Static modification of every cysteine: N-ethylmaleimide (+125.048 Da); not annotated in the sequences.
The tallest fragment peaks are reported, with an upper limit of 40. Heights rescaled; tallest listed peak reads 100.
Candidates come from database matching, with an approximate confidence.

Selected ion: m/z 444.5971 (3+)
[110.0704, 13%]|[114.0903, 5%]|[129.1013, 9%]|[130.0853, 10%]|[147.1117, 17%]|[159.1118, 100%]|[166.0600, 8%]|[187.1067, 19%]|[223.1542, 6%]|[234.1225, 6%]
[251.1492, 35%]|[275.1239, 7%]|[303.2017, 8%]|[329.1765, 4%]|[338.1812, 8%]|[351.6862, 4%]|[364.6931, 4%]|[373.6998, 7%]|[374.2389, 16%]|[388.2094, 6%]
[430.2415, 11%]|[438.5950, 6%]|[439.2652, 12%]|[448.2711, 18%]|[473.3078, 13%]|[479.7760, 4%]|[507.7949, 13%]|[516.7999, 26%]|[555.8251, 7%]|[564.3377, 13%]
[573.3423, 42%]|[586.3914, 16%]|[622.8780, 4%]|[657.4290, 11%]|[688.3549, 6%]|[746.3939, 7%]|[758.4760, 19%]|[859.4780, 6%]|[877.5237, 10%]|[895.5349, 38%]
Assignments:
* 147.1117 = y1
* 303.2017 = y3
* 374.2389 = y4
* 473.3078 = y5
* 586.3914 = y6
* 657.4290 = y7
* 758.4760 = y8
* 895.5349 = y9
* 448.2711 = y9^2
* 516.7999 = y10^2
* 573.3423 = y11^2
* 622.8780 = y12^2
* 187.1067 = b2
* 338.1812 = b6^2
* 746.3939 = b7
* 373.6998 = b7^2
* 859.4780 = b8
* 430.2415 = b8^2
* 479.7760 = b9^2
* 129.1013 = y1-18
* 130.0853 = y1-17
* 877.5237 = y9-18
* 439.2652 = y9-18^2
* 507.7949 = y10-18^2
* 564.3377 = y11-18^2
* 329.1765 = b6-18^2
* 364.6931 = b7-18^2
* 159.1118 = a2
* 438.5950 = parent-18^3
* 223.1542 = LH-28 internal
* 251.1492 = LH internal
* 275.1239 = HH internal
* 388.2094 = LHH internal
* 110.0704 = imm H
Top candidate: SVLHHTALVAGVK
ID confidence: 0.99
Lower-ranked matches: none
Error: -2.0 ppm | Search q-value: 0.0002 | Stretches of unproven order: G11-V12

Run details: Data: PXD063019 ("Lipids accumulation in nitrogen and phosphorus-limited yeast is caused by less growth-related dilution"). The study covers Yarrowia lipolytica and Rhodotorula toruloides. Recorded for this sample: strain: IFO0880; material: cells; method: label-free data-dependent acquisition, Orbitrap Fusion Lumos. Enzymatic digestion was performed using trypsin. Fragmented by HCD.